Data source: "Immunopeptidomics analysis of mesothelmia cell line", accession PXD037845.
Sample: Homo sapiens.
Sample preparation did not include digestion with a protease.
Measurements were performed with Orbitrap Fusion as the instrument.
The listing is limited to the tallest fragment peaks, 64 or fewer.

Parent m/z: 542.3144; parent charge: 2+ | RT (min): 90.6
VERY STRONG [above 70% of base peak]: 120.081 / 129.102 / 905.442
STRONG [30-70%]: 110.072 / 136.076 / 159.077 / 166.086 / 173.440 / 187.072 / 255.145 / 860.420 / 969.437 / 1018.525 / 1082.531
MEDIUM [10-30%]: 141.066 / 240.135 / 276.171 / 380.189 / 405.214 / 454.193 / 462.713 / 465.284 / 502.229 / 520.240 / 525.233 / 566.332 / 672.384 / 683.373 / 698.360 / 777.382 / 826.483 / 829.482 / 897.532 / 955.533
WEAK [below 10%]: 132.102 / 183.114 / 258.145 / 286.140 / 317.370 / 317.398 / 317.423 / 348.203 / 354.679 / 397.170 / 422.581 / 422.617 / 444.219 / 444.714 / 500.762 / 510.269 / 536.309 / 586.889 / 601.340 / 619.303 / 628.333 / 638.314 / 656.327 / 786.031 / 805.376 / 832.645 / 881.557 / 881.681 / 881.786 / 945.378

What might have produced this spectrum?
KEFLTPLHV
Posterior probability: 0.99

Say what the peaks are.
imm H 110.072; imm F 120.081; b2-H2O 240.135; y2 255.145; b2 258.145; int(PLH) 348.203; b3 405.214; y4 465.284; y5 566.332; b5-H2O 601.340; y7 826.483; b7 829.482; y8 955.533

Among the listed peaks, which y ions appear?
y2, y4, y5, y7 and y8.

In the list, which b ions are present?
b2, b3 and b7.